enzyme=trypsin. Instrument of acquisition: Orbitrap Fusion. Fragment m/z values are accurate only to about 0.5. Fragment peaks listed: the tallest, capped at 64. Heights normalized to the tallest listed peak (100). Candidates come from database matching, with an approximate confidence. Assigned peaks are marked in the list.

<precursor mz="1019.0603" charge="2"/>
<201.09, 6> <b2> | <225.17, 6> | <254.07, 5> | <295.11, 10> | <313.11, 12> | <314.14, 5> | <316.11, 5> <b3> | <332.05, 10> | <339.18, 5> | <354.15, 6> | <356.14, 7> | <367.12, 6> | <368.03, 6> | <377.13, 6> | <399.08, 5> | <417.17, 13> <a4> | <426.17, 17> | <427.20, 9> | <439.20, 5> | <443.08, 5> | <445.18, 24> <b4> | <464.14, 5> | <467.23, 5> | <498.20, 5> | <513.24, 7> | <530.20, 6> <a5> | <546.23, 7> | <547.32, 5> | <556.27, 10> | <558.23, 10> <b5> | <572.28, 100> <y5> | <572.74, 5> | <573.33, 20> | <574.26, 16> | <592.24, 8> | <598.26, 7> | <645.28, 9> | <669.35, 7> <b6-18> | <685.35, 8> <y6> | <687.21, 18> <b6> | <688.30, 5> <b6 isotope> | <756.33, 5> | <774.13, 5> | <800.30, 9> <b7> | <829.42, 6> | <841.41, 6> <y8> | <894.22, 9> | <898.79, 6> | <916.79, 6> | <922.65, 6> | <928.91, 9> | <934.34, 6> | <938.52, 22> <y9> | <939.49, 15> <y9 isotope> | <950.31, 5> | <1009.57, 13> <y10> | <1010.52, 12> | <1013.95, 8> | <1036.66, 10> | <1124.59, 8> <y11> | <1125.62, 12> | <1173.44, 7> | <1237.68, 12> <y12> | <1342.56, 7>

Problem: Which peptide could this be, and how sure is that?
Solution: ISDEIELLDAPGVIPSQIK
Confidence: 0.99